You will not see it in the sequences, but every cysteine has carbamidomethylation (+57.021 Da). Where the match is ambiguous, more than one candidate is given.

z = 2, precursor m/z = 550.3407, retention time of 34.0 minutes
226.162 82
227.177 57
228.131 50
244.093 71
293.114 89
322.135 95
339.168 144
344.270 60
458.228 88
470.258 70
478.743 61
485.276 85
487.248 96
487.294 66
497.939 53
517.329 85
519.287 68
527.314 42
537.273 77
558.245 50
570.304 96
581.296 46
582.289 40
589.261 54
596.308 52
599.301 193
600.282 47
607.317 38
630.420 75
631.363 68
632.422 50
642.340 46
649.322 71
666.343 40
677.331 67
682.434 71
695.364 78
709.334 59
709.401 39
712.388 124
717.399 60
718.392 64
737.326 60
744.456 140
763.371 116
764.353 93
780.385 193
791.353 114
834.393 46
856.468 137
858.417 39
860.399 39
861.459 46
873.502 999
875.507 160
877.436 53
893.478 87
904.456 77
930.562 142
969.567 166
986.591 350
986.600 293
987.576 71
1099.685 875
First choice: IIENLELKK
Posterior probability: 99%
Could also be: none in contention
PTMs: none
Chemical formula: C50H90N12O15
Calculated monoisotopic mass: 1098.6649 Da
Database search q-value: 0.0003
Species: Flavobacterium johnsoniae
Measured neutral mass: 1098.667 Da
Residues whose order the peaks leave open: L7-K9
Peak assignments:
226.162 82 unassigned
227.177 57 b2
228.131 50 unassigned
244.093 71 unassigned
293.114 89 unassigned
322.135 95 unassigned
339.168 144 unassigned
344.270 60 unassigned
458.228 88 unassigned
470.258 70 b4
478.743 61 unassigned
485.276 85 y8-NH3²⁺
487.248 96 unassigned
487.294 66 unassigned
497.939 53 unassigned
517.329 85 y4
519.287 68 unassigned
527.314 42 unassigned
537.273 77 unassigned
558.245 50 unassigned
570.304 96 unassigned
581.296 46 unassigned
582.289 40 unassigned
589.261 54 unassigned
596.308 52 unassigned
599.301 193 unassigned
600.282 47 unassigned
607.317 38 unassigned
630.420 75 y5
631.363 68 unassigned
632.422 50 unassigned
642.340 46 unassigned
649.322 71 unassigned
666.343 40 unassigned
677.331 67 unassigned
682.434 71 unassigned
695.364 78 b6-NH3
709.334 59 unassigned
709.401 39 unassigned
712.388 124 b6
717.399 60 unassigned
718.392 64 unassigned
737.326 60 unassigned
744.456 140 y6
763.371 116 unassigned
764.353 93 unassigned
780.385 193 unassigned
791.353 114 unassigned
834.393 46 unassigned
856.468 137 y7-NH3
858.417 39 unassigned
860.399 39 unassigned
861.459 46 unassigned
873.502 999 y7
875.507 160 unassigned
877.436 53 unassigned
893.478 87 unassigned
904.456 77 unassigned
930.562 142 unassigned
969.567 166 y8-NH3
986.591 350 y8
986.600 293 unassigned
987.576 71 unassigned
1099.685 875 unassigned

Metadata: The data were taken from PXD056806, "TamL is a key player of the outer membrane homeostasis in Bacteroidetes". Sample source (organism): Flavobacterium johnsoniae. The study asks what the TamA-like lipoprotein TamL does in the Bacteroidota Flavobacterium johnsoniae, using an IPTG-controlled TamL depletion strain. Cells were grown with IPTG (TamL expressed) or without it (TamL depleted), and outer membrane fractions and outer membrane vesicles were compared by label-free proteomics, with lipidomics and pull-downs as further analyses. Recorded for this sample: medium: CYE medium. The protease here was trypsin. Instrument for these spectra: timsTOF Pro.